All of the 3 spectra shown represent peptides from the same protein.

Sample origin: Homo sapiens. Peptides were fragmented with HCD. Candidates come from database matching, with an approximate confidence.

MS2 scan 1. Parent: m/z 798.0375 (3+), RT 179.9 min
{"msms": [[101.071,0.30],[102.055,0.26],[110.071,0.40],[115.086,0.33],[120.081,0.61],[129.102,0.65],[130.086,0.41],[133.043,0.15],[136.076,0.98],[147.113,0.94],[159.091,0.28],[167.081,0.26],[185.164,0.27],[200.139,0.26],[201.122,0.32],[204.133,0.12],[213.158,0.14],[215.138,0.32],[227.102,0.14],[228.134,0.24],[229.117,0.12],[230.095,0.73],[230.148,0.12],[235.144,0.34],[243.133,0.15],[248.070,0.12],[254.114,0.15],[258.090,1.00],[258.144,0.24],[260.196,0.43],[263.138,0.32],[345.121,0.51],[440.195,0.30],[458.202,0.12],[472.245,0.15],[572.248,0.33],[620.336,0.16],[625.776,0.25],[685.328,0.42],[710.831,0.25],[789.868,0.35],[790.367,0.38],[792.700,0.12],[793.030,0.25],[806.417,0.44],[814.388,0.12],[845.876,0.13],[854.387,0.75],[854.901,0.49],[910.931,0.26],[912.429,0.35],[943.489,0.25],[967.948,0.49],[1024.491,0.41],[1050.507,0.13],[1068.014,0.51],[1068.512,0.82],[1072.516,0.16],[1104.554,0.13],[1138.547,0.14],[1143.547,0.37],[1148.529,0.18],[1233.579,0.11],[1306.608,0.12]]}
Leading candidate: PC[Carbamidomethyl]SLNIESANYAEHWC[Carbamidomethyl]SLLK
Chance of being right: 0.99
Also possible: none close
Peak annotations: 102.055 -> imm E, 110.071 -> imm H, 129.102 -> y1-H2O+, 130.086 -> y1-NH3+, 133.043 -> imm C(cam), 136.076 -> imm Y, 147.113 -> y1+, 159.091 -> imm W, 200.139 -> int. LN-CO, 201.122 -> int. SL, 215.138 -> int. IE-CO, 228.134 -> int. LN, 230.095 -> a2+, 243.133 -> int. IE, 248.070 -> int. C[Carbamidomethyl]S, 258.090 -> b2+, 260.196 -> y2+, 345.121 -> b3+, 440.195 -> b4-H2O+, 458.202 -> b4+, 472.245 -> y7++, 572.248 -> b5+, 620.336 -> y5+, 685.328 -> b6+, 710.831 -> y11++, 789.868 -> y13++, 790.367 -> y13++ M+1, 806.417 -> y6+, 814.388 -> b7+, 845.876 -> y14-NH3++, 854.387 -> y14++, 910.931 -> y15++, 943.489 -> y7+, 967.948 -> y16++, 1024.491 -> y17++, 1068.014 -> y18++, 1068.512 -> y18++ M+1, 1072.516 -> y8+, 1143.547 -> y9+, 1306.608 -> y10+

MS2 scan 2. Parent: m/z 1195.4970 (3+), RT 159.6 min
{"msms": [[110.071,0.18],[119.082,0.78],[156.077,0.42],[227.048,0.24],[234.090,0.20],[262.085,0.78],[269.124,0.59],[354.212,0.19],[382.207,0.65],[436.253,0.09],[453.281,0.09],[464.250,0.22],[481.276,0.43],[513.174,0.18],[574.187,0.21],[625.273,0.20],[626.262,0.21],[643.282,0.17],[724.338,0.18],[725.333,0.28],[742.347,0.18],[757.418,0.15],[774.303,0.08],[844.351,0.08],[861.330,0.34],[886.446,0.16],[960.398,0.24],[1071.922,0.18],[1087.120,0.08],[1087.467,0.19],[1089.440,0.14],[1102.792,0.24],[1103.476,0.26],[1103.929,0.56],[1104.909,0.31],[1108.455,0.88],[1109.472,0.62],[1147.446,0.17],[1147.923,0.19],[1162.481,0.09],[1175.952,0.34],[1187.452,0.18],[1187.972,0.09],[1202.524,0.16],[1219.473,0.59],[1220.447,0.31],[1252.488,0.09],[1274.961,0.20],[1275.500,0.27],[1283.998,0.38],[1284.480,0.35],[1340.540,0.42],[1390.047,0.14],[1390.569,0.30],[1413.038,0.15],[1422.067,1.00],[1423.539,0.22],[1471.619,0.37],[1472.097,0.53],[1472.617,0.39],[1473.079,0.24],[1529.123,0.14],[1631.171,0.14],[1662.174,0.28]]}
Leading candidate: TC[Carbamidomethyl]PGNLVYLESGSPC[Carbamidomethyl]M[Oxidation]DTC[Carbamidomethyl]SHLEVSSLC[Carbamidomethyl]EEH
Chance of being right: 0.99
Also possible: none close
Peak annotations: 110.071 -> imm H, 156.077 -> y1+, 234.090 -> a2+, 262.085 -> b2+, 269.124 -> int. PGN, 382.207 -> int. PGNL, 481.276 -> int. PGNLV, 513.174 -> b5-NH3+, 574.187 -> y4+, 625.273 -> b6-H2O+, 626.262 -> b6-NH3+, 643.282 -> b6+, 724.338 -> b7-H2O+, 725.333 -> b7-NH3+, 742.347 -> b7+, 774.303 -> y6+, 844.351 -> y14++, 861.330 -> y7+, 960.398 -> y8+, 1071.922 -> y18-CH4SO++, 1089.440 -> y9+, 1103.929 -> y18++, 1147.446 -> y19++, 1175.952 -> y20++, 1202.524 -> y10+, 1219.473 -> y21++, 1283.998 -> y22++, 1340.540 -> y23++, 1413.038 -> y24-H2O++, 1422.067 -> y24++, 1471.619 -> y25++, 1662.174 -> y29++

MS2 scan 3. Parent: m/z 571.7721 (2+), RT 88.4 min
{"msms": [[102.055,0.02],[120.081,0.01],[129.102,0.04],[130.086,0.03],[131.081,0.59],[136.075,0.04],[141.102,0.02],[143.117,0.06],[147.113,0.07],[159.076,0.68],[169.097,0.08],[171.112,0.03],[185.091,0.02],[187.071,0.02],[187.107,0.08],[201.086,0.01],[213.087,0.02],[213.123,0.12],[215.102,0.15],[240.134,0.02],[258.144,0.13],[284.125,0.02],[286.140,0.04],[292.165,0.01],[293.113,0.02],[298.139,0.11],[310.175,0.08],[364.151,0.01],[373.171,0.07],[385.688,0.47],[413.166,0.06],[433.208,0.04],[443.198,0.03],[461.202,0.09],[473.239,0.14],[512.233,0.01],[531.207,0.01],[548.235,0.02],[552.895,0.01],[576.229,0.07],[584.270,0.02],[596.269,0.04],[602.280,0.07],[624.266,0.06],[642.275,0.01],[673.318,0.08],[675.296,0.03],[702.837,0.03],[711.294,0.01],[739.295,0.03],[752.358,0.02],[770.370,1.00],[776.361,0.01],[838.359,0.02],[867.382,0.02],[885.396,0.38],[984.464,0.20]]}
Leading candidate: SAVDPAEYYK
Chance of being right: 0.99
Also possible: none close
Peak annotations: 102.055 -> imm E, 129.102 -> y1-H2O+, 130.086 -> y1-NH3+, 131.081 -> a2+, 136.075 -> imm Y, 141.102 -> int. PA-CO, 143.117 -> int. AV-CO, 147.113 -> y1+, 159.076 -> b2+, 169.097 -> int. PA, 171.112 -> int. AV, 185.091 -> int. DP-CO, 187.107 -> int. VD-CO, 201.086 -> int. AE, 213.087 -> int. DP, 215.102 -> int. VD, 240.134 -> b3-H2O+, 258.144 -> b3+, 284.125 -> int. DPA, 286.140 -> int. AVD, 292.165 -> y2-H2O+, 293.113 -> int. EY, 298.139 -> int. PAE, 310.175 -> y2+, 364.151 -> int. AEY, 373.171 -> b4+, 385.688 -> y6++, 413.166 -> int. DPAE, 443.198 -> y7++, 461.202 -> int. PAEY, 473.239 -> y3+, 584.270 -> y4-H2O+, 602.280 -> y4+, 624.266 -> int. PAEYY, 673.318 -> y5+, 752.358 -> y6-H2O+, 770.370 -> y6+, 867.382 -> y7-H2O+, 885.396 -> y7+, 984.464 -> y8+

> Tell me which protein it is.
Mucin-2 (MUC2, Q02817).